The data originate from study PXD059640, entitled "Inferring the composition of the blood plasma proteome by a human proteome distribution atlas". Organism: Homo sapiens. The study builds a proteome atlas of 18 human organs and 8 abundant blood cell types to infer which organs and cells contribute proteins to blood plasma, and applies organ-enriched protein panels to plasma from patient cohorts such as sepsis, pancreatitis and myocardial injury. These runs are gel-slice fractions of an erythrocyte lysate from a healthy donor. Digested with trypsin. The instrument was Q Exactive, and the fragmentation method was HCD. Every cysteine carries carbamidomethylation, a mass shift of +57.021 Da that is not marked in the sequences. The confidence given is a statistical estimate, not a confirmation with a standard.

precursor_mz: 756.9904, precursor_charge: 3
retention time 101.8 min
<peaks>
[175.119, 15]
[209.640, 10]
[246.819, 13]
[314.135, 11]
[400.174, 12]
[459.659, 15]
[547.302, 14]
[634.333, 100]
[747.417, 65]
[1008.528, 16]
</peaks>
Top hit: YSDESGNMDFDNFISCLVR (confidence 0.90)
Formula: C96H141N25O35S2; Monoisotopic mass: 2267.9463 Da; Precursor mass error: +1.3 ppm; Backbone bonds with an ion: 5 of 18; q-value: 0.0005; Organism: Homo sapiens; Neutral mass: 2267.949 Da
Annotation:
| m/z | ion |
|---|---|
| 175.119 | y1 |
| 547.302 | y4 |
| 634.333 | y5 |
| 747.417 | y6 |
| 1008.528 | y8 |